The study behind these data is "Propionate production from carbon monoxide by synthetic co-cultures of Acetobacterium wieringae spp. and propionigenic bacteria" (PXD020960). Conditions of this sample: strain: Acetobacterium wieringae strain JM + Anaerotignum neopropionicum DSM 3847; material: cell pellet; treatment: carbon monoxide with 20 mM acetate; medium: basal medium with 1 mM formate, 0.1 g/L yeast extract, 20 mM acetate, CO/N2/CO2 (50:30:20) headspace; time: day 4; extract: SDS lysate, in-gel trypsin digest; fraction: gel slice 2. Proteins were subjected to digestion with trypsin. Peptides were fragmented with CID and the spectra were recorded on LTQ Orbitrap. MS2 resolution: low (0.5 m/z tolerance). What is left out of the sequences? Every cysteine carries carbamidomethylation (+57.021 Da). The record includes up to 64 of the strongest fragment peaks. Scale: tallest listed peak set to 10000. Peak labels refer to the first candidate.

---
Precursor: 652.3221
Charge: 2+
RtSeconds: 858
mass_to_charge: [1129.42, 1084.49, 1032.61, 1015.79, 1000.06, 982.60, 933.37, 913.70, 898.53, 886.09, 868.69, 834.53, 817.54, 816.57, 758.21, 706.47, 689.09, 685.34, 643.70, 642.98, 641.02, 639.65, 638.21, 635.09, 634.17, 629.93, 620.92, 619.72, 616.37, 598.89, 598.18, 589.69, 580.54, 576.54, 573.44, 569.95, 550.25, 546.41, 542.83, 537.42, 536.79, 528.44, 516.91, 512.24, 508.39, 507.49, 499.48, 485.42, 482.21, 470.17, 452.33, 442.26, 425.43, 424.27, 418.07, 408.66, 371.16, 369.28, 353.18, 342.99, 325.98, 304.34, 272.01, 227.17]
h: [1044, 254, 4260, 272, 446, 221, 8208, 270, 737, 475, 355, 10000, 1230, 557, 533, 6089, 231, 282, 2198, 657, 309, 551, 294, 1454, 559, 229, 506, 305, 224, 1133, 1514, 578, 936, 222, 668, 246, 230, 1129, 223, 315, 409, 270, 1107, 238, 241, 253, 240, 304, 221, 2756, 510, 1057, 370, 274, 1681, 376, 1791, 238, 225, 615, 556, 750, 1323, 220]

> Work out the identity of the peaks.
834.53: y6
933.37: y7
706.47: y5
1032.61: y8
470.17: b5
371.16: b4
418.07: y3
598.18: b6
272.01: b3
546.41: y4
516.91: y8++
442.26: a5
1129.42: b10
758.21: b7
452.33: b5-H2O
353.18: b4-H2O

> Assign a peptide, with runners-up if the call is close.
TGIVVQCQNER, 99%